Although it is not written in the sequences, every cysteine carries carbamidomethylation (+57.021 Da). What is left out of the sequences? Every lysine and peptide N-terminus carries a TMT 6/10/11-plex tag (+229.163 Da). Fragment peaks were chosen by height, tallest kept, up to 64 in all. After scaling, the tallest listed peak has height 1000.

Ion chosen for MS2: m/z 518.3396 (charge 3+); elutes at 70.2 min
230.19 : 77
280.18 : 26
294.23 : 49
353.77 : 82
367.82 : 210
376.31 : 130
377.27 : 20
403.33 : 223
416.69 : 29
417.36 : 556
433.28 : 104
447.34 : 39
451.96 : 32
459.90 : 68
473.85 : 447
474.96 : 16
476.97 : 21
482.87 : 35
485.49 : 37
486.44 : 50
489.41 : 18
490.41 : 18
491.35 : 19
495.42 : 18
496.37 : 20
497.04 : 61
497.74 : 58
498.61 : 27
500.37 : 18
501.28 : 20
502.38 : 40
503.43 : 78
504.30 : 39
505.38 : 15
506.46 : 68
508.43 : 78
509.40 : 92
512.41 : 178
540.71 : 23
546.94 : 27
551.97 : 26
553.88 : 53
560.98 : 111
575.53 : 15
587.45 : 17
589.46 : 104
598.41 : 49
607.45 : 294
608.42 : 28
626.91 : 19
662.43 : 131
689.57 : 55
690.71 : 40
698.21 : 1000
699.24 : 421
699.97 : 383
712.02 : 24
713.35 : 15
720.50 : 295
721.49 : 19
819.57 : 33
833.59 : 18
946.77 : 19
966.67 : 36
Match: KFVLSSGK [firm]
Monoisotopic mass: 1551.9957 Da; Error: +0.8 ppm; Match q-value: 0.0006; Organism: Homo sapiens; Neutral mass: 1551.997 Da; Termini: one end was not made by the enzyme; Stretches of unproven order: none
Identified fragments:
230.19 : 77 [none]
280.18 : 26 [none]
294.23 : 49 [none]
353.77 : 82 [none]
367.82 : 210 [b2++]
376.31 : 130 [y1]
377.27 : 20 [y1 isotope]
403.33 : 223 [none]
416.69 : 29 [none]
417.36 : 556 [b3++]
433.28 : 104 [y2]
447.34 : 39 [none]
451.96 : 32 [none]
459.90 : 68 [none]
473.85 : 447 [b4++]
474.96 : 16 [none]
476.97 : 21 [none]
482.87 : 35 [none]
485.49 : 37 [none]
486.44 : 50 [none]
489.41 : 18 [none]
490.41 : 18 [none]
491.35 : 19 [none]
495.42 : 18 [none]
496.37 : 20 [none]
497.04 : 61 [none]
497.74 : 58 [none]
498.61 : 27 [none]
500.37 : 18 [none]
501.28 : 20 [none]
502.38 : 40 [y3-H2O]
503.43 : 78 [y3-NH3]
504.30 : 39 [none]
505.38 : 15 [none]
506.46 : 68 [none]
508.43 : 78 [none]
509.40 : 92 [none]
512.41 : 178 [p-H2O+++]
540.71 : 23 [none]
546.94 : 27 [none]
551.97 : 26 [none]
553.88 : 53 [none]
560.98 : 111 [b6++]
575.53 : 15 [none]
587.45 : 17 [none]
589.46 : 104 [b7++]
598.41 : 49 [none]
607.45 : 294 [y4]
608.42 : 28 [y4 isotope]
626.91 : 19 [none]
662.43 : 131 [none]
689.57 : 55 [none]
690.71 : 40 [none]
698.21 : 1000 [none]
699.24 : 421 [none]
699.97 : 383 [none]
712.02 : 24 [none]
713.35 : 15 [none]
720.50 : 295 [y5]
721.49 : 19 [y5 isotope]
819.57 : 33 [y6]
833.59 : 18 [none]
946.77 : 19 [none]
966.67 : 36 [y7]

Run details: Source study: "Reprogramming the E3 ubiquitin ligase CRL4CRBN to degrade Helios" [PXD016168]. Biological source: Homo sapiens. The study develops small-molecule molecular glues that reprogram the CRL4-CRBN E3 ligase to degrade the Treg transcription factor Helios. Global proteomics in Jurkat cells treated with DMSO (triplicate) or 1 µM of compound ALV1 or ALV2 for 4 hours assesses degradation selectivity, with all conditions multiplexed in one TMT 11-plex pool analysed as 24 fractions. Conditions of this sample: run type: fraction series; strain: Jurkat; material: cells; health: T-cell acute lymphoblastic leukemia cell line; time: 4 hours; tmt channels: vehicle (DMSO) x3, ALV1 1 µM, ALV2 1 µM; fraction: 8. Digestion of the proteins employed trypsin. The spectra come from Orbitrap Fusion Lumos, and fragmentation was by CID. Fragment m/z values are accurate only to about 0.5.